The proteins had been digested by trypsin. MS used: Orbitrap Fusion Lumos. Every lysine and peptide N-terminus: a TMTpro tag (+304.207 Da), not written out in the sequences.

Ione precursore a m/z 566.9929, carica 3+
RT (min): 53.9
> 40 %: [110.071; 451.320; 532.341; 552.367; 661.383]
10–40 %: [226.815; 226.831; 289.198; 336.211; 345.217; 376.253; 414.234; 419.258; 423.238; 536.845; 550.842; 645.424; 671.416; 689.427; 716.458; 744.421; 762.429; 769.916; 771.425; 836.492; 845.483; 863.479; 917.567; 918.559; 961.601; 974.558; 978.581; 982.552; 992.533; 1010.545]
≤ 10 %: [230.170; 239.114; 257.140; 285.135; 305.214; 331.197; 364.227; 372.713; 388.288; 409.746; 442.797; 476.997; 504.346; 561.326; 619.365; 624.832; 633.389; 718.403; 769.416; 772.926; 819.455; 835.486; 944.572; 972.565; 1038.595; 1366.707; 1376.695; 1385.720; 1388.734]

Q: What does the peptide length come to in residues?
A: 9 residues in total.

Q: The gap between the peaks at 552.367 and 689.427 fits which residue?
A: The residue matching the gap of 137.060 is histidine (H), residue mass 137.059.

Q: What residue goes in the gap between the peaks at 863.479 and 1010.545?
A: Measured gap 147.066 versus residue mass 147.068: a match to phenylalanine (F).

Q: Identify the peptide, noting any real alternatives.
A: NLETTFHTK, high, 99%

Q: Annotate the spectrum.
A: immonium H = 110.071, int(HT) = 239.114, int(FH-CO) = 257.140, int(FH) = 285.135, whole tag = 305.214, y3-H2O++ = 336.211, y3++ = 345.217, y4-H2O++ = 409.746, b1+ = 419.258, y1+ = 451.320, a2+ = 504.346, b2+ = 532.341, y2+ = 552.367, b8++ = 624.832, a3+ = 633.389, b3+ = 661.383, y3-H2O+ = 671.416, y3+ = 689.427, b4-H2O+ = 744.421, b4+ = 762.429, a5+ = 835.486, y4+ = 836.492, b5+ = 863.479, a6+ = 982.552, b6-H2O+ = 992.533, b6+ = 1010.545, y6+ = 1038.595

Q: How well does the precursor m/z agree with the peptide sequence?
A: A theoretical m/z of 566.9939 puts the error at -1.7 ppm.

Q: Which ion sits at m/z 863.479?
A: Peak m/z 863.479 -> b5+: the first 5 residues (NLETT), charge 1+.

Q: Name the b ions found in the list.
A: b1, b2, b3, b4, b5, b6 and b8.